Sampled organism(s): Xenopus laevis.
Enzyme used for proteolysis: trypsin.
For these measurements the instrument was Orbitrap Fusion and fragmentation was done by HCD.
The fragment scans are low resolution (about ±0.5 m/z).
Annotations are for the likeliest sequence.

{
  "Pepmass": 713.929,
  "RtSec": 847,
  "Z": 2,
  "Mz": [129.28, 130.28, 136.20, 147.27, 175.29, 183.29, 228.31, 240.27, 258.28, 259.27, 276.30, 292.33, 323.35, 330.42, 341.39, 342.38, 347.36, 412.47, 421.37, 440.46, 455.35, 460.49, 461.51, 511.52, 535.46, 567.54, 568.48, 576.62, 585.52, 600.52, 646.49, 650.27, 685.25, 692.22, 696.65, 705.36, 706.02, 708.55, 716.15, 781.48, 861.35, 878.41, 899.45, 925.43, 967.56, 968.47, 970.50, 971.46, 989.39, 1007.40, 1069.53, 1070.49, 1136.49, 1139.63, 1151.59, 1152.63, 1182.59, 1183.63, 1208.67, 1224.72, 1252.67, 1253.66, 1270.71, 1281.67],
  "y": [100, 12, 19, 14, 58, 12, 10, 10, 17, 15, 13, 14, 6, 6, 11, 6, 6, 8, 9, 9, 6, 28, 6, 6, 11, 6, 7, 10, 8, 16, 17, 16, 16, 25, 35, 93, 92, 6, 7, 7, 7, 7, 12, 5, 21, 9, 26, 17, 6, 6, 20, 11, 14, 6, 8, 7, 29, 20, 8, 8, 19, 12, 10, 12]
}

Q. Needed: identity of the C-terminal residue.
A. Arginine, symbol R.

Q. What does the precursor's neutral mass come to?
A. It comes to 1425.843 Da, via (m/z − 1.00728) × 2.

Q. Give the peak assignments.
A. 175.29 -> y1+ +R | 276.30 -> y2+ +T | 347.36 -> y3+ +A | 460.49 -> y4+ +I | 646.49 -> y6+ +GE | 600.52 -> y11++ | 650.27 -> y12++ +V | 228.31 -> b2+ +KV | 341.39 -> b3+ +L | 440.46 -> b4+ +V | 511.52 -> b5+ +A | 781.48 -> b7+ +NR | 967.56 -> b9+ +GE | 576.62 -> b11++ +IA | 1252.67 -> b12+ +T | 258.28 -> y2-H2O+ | 330.42 -> y3-NH3+ | 323.35 -> b3-H2O+ | 412.47 -> a4+ | 705.36 -> precursor-H2O++ | 461.51 -> y4+ isotope | 968.47 -> b9+ isotope | 1253.66 -> b12+ isotope

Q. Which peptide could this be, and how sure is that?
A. KVLVANRGEIATR
Posterior probability: 99%